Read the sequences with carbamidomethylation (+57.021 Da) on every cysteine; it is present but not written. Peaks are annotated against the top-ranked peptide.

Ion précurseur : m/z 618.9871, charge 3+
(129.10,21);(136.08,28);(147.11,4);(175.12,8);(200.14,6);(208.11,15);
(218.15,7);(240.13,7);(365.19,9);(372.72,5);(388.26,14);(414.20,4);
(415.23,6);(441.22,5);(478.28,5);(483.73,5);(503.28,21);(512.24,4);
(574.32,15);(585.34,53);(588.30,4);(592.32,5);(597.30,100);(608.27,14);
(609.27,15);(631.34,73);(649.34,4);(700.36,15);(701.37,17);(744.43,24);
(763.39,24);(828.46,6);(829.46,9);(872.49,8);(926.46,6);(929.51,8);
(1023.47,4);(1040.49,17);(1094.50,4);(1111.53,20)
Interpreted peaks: 631.34: y7 | 136.08: Imm-Y | 744.43: y8 | 763.39: b7 | 129.10: y1-H2O | 503.28: y5 | 1111.53: b11 | 1040.49: b10 | 574.32: y6 | 388.26: y4 | 365.19: b3 | 929.51: y11 | 872.49: y10 | 218.15: y2 | 200.14: a2 | 926.46: b8 | 372.72: y8²⁺ | 478.28: b4 | 592.32: b5 | 483.73: b9-NH3²⁺ | 512.24: b10-NH3²⁺ | 1023.47: b10-NH3 | 649.34: b6 | 1094.50: b11-NH3 | 147.11: y1
Call: NIHLNGNYGGALGAN[+0.9840]GLAK
Confidence in the match: 99%
Also possible: none found
Molecular formula: C80H127N25O26 | Monoisotopic mass: 1853.9384 Da | Precursor error: +0.6 ppm | Cleavages seen: 15 of 18 | Protein match: Protein NLRC3 (KIW84_023345, A0A9D4YDX6) | Protein positions: 318-336 | Measured neutral mass: 1853.939 Da | Residues the ladder does not order: N1-H3, G16-L17

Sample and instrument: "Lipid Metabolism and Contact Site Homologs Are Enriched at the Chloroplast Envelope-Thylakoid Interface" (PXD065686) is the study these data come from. Sample source (organism): Lathyrus oleraceus. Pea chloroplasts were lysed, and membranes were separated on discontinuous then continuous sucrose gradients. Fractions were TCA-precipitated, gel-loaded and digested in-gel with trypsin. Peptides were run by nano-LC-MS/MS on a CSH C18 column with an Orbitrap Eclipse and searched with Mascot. The sample: material: chloroplast membrane fraction; extract: sucrose gradient membrane fraction, in-gel tryptic digest. Protein cleavage by trypsin. Instrument of acquisition: Orbitrap Eclipse.